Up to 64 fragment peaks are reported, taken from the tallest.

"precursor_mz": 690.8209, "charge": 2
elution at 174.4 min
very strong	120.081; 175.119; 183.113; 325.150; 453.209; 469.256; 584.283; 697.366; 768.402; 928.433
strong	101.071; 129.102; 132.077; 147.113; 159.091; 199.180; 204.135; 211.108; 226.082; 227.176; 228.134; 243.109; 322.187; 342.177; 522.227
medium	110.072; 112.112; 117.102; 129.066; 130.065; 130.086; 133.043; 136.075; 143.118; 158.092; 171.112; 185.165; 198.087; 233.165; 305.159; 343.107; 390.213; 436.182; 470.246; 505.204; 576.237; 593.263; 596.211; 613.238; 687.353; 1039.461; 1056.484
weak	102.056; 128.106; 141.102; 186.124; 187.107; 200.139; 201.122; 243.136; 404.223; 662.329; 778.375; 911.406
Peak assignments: {"175.119": "y(1) +R", "322.187": "y(2) +F", "469.256": "y(3) +F", "584.283": "y(4) +D", "697.366": "y(5) +I", "768.402": "y(6) +A", "928.433": "y(7) +C(+57.02)", "1056.484": "y(8) +Q", "211.108": "b(2) +(-17.03)-QV", "325.150": "b(3) +N", "453.209": "b(4) +Q", "613.238": "b(5) +C(+57.02)", "158.092": "y(1)-NH3", "305.159": "y(2)-NH3", "911.406": "y(7)-NH3", "1039.461": "y(8)-NH3", "436.182": "b(4)-NH3", "596.211": "b(5)-NH3", "183.113": "a(2)", "243.109": "int NQ", "342.177": "int VNQ", "101.071": "imm. Q", "120.081": "imm. F", "133.043": "imm. C(cam)"}
Assignment: (-17.03)-QVNQC(+57.02)AIDFFR
Certainty: confident
Mods: cyclisation to pyroglutamate on the N-terminus and carbamidomethylation on C5; Mass error: -1.4 ppm; Bond coverage: 9 of 10; Measured neutral mass: 1379.627 Da; Order taken from the database: Q1-V2

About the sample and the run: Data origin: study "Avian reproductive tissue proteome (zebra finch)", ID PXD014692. The biological material was derived from Taeniopygia guttata. The sample: run type: fraction series; extract: RIPA buffer protein extract, SDS-PAGE in-gel tryptic digest. Digestion protease: trypsin. Fragmentation: HCD; instrument: Q Exactive.